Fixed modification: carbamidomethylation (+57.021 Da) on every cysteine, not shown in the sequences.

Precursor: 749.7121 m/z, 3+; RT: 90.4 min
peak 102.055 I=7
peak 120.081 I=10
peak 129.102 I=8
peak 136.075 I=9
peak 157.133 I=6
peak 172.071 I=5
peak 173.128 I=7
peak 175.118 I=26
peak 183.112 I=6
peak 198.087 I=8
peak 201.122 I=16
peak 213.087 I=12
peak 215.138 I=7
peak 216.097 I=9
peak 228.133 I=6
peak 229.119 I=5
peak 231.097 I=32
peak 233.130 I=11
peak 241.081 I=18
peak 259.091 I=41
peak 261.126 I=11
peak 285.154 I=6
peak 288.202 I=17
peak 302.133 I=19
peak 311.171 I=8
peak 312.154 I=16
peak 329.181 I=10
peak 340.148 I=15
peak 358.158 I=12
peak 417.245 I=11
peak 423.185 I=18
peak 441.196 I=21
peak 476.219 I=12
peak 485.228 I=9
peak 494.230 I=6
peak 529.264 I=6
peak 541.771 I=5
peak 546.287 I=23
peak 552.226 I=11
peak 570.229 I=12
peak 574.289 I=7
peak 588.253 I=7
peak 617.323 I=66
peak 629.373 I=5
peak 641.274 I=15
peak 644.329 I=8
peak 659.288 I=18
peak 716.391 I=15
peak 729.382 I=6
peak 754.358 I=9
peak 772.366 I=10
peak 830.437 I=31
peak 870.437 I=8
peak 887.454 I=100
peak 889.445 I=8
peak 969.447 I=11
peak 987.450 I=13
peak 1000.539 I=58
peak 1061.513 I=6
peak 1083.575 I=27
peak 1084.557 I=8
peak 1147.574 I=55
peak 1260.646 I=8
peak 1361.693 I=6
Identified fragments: 175.118 is y1 | 288.202 is y2 | 417.245 is y3 | 546.287 is y4 | 617.323 is y5 | 716.391 is y6 | 830.437 is y7 | 887.454 is y8 | 1000.539 is y9 | 1147.574 is y10 | 574.289 is y10++ | 1260.646 is y11 | 1361.693 is y12 | 259.091 is b2 | 358.158 is b3 | 588.253 is b5 | 659.288 is b6 | 772.366 is b7 | 987.450 is b9 | 529.264 is y4-NH3 | 870.437 is y8-NH3 | 1083.575 is y10-CH4SO | 729.382 is y13-H2O++ | 241.081 is b2-H2O | 340.148 is b3-H2O | 441.196 is b4-H2O | 570.229 is b5-H2O | 641.274 is b6-H2O | 754.358 is b7-H2O | 969.447 is b9-H2O | 102.055 is a1 | 231.097 is a2 | 172.071 is int GN | 173.128 is int VT-CO | 183.112 is int VT-H2O | 198.087 is int NT-H2O | 201.122 is int VT | 215.138 is int TL | 216.097 is int NT | 228.133 is int IN | 229.119 is int EV | 233.130 is int LM[+15.9949]-CO | 261.126 is int LM[+15.9949] | 285.154 is int IGN | 302.133 is int TEA | 311.171 is int INT-H2O | 329.181 is int INT | 476.219 is int NTLM[+15.9949]
ID: EEVTEAINTLM[+15.9949]IGNVAEELR
Reliability: near certain
Modifications: oxidation on M11
Elemental formula: C94H159N25O36S
Theoretical neutral mass: 2246.1100 Da
Error: +2.0 ppm
Intensity explained: 85%
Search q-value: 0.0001
Precursor neutral mass: 2246.114 Da
Stretches of unproven order: T4-E5

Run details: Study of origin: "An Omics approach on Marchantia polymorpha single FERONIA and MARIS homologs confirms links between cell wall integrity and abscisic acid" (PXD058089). The origin of the sample is Marchantia polymorpha. Experimental condition: run type: fraction series; material: thallus with rhizoids; pooled conditions: Tak-1, Tak-2, Mpfer-1, Mpmri-1; extract: strong cation exchange fractionation; fraction: SCX fraction 5. The peptides come from proteins digested with trypsin. Mass spectrometer Q Exactive Plus, fragmentation HCD.